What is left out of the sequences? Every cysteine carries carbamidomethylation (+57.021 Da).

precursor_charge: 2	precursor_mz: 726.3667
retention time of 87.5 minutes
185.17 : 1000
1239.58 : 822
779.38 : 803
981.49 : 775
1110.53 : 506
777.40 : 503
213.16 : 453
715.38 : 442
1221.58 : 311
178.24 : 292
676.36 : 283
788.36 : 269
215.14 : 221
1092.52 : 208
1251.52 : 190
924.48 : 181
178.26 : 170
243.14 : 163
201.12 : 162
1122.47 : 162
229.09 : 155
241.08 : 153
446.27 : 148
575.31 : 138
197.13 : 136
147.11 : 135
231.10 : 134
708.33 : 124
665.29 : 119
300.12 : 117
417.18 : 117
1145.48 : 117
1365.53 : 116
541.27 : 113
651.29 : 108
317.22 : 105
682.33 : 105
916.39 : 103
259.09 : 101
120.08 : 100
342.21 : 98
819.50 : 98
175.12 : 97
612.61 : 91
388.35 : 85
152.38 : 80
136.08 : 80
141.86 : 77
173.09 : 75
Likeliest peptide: LVEEGFTTEEAVK (99%)
Formula: C64H102N14O24
Theoretical neutral mass: 1450.7191 Da
Error: -0.2 ppm
Intensity explained: 55%
Backbone bonds with an ion: 10 of 12
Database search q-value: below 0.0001
Protein match: Probable 2-oxoadipate dehydrogenase complex component E1 homolog (ogdh-2, Q23629)
Protein's organism: Caenorhabditis elegans
Precursor neutral mass: 1450.719 Da
Order taken from the database: L1-V2, A11-V12
Labelled peaks:
185.17,a2+
1239.58,y11+
981.49,y9+
1110.53,y10+
777.40,y7+
213.16,b2+
1221.58,y11-H2O+
676.36,y6+
1092.52,y10-H2O+
924.48,y8+
241.08,int(EE-H2O)
446.27,y4+
575.31,y5+
147.11,y1+
231.10,int(TE)
317.22,y3+
259.09,int(EE)
120.08,imm F
342.21,b3+

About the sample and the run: Species of origin: Caenorhabditis elegans. The sample: material: whole body; genotype: wild type; treatment: Pseudomonas lurida MYb11; time: 12 h post L4 (young adult); medium: peptone-free medium plates. Digestion protease: trypsin. Fragmentation was carried out by HCD, with Orbitrap Fusion Lumos as the instrument.